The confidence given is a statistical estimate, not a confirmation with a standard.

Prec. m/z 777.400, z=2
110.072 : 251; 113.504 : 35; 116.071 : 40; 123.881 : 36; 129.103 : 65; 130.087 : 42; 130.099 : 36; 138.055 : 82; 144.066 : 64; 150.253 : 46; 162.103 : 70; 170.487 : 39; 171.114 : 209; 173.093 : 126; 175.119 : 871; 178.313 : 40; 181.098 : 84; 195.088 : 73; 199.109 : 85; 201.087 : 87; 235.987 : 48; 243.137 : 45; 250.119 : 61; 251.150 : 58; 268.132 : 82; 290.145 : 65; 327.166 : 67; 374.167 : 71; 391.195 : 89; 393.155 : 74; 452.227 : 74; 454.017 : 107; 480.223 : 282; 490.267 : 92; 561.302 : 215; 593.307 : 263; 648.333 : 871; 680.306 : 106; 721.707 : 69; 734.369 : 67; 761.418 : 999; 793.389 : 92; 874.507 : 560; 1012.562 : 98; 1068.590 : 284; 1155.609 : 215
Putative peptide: AEPTSGHLLSAVTN(deam)R
Match confidence: near certain, 99%
Could also be: none
Modified residues: deamidation on N14
Chemical formula: C65H108N20O24
Backbone bonds with an ion: 11 of 14
Order taken from the database: A1-E2, P3-T4, G6-H7
Ions assigned:
175.12  y1
290.15  y2
391.20  y3
490.27  y4
561.30  y5
648.33  y6
761.42  y7
874.51  y8
1068.59  y10
1155.61  y11
201.09  b2
680.31  b7
793.39  b8
374.17  y3-17
173.09  a2
171.11  int AV
181.10  int PT-18
195.09  int GH
199.11  int PT
251.15  int HL
480.22  int PTSGH
593.31  int PTSGHL
110.07  H immonium

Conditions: The sample was taken from Homo sapiens. Fragmentation was done with HCD.